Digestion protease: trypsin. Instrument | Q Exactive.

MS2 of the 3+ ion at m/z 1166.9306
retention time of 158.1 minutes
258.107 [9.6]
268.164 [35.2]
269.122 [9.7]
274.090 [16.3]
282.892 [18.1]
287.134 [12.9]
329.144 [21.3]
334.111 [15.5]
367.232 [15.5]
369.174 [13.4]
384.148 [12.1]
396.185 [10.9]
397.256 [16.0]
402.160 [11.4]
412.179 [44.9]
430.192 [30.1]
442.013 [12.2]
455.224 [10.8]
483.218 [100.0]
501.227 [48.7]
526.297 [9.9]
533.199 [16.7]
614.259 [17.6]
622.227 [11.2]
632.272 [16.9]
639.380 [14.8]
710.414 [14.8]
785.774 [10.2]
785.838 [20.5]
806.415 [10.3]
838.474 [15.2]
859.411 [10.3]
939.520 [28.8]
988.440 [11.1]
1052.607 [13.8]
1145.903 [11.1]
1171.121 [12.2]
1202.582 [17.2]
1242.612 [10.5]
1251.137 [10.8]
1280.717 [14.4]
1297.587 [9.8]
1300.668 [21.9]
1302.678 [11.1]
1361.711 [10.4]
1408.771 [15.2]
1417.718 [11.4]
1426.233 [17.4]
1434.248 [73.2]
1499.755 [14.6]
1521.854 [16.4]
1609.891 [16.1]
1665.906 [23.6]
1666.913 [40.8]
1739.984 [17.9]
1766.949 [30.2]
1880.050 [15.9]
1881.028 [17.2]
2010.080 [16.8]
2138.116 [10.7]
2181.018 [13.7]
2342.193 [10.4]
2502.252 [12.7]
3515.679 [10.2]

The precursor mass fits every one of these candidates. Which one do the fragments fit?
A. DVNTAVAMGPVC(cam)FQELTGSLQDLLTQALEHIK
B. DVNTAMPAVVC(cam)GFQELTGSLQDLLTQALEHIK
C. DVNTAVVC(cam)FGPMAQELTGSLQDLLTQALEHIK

DVNTAMPAVVC(cam)GFQELTGSLQDLLTQALEHIK, candidate B. Compare the matched b and y ions: 18 for A, 22 for B and 18 for C.

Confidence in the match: confident, 99%
Identified fragments: y3 (397.256), y4 (526.297), y5 (639.380), y6 (710.414), y7 (838.474), y8 (939.520), y9 (1052.607), y11 (1280.717), y12 (1408.771), y13 (1521.854), y15 (1665.906), y16 (1766.949), y17 (1880.050), y21(2+) (1171.121), y22(2+) (1251.137), y23(2+) (1300.668), y26(2+) (1434.248), y27(2+) (1499.755), b3 (329.144), b4 (430.192), b5 (501.227), b6 (632.272), y22-17(2+) (1242.612), b4-18 (412.179), b5-18 (483.218), b6-18 (614.259), int. QE (258.107), int. PAV (268.164), int. NTA-18 (269.122), int. NTA (287.134), int. PAVV (367.232), y15 13C (1666.913)